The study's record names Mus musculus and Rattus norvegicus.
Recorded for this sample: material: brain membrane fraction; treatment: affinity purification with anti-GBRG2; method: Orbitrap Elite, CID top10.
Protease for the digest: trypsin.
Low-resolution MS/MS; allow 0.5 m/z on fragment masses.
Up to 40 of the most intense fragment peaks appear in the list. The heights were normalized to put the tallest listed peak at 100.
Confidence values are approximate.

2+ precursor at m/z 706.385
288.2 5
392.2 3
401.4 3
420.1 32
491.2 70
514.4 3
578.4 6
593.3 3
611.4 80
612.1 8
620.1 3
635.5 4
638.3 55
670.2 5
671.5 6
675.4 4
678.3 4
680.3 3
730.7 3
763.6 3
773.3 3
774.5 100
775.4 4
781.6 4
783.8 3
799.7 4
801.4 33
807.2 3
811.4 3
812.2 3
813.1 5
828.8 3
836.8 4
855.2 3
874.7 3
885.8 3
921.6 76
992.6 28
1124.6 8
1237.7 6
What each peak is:
288.2: y2+ +IR
401.4: y3+ +L
514.4: y4+ +L
611.4: y5+ +P
774.5: y6+ +Y
921.6: y7+ +F
992.6: y8+ +A
578.4: y9++ +Y
420.1: b3+ +[+27.9949]-DLY
491.2: b4+ +A
638.3: b5+ +F
801.4: b6+ +Y
1124.6: b9+ +PLL
1237.7: b10+ +I
392.2: a3+
773.3: a6+
775.4: y6+ isotope
Candidate: [+27.9949]-DLYAFYPLLIR (confidence 90%)
Modified residues: formylation on the N-terminus
Theoretical neutral mass: 1410.7547 Da
Matched intensity: 86%
Residues the ladder does not order: D1-L2